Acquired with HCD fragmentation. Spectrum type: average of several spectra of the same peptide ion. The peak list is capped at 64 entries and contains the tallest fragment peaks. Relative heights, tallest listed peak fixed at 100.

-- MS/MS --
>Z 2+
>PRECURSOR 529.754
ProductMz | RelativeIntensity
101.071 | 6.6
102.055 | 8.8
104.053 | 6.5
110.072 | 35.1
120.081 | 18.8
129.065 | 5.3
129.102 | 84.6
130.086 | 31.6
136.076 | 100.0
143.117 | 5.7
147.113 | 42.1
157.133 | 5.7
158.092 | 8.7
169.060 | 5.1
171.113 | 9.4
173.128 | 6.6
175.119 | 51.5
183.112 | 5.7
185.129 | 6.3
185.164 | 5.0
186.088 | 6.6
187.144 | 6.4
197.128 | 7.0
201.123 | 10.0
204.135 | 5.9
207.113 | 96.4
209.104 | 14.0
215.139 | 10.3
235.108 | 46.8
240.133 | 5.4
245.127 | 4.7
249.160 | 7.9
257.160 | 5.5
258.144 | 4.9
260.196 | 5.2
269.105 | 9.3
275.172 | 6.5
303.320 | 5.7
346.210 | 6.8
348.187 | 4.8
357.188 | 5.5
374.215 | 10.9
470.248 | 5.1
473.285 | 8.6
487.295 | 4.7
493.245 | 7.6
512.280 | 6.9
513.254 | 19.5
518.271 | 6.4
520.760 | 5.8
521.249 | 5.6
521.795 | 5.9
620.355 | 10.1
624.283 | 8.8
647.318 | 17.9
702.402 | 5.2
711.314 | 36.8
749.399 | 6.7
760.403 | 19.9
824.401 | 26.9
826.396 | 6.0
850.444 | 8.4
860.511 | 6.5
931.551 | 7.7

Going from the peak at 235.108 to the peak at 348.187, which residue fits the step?
The distance between the peaks is 113.079, which fits the residue mass of leucine or isoleucine (L/I), 113.084.

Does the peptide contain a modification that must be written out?
Yes, as follows: oxidation on M6.

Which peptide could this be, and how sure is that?
AYLSMM[Oxidation]AQK (highly likely, 90%) / AYLSM[Oxidation]MAQK (less likely, 10%)

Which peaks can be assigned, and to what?
101.071 Q immonium; 104.053 M immonium; 129.102 y1-H2O; 130.086 y1-NH3; 136.076 Y immonium; 147.113 y1; 173.128 int(LS-CO); 183.112 int(LS-H2O); 201.123 int(LS); 207.113 a2; 235.108 b2; 257.160 y2-H2O; 258.144 y2-NH3; 275.172 y2; 346.210 y3; 348.187 b3; 493.245 y4; 624.283 y5; 647.318 y6-CH4SO; 711.314 y6; 760.403 y7-CH4SO; 824.401 y7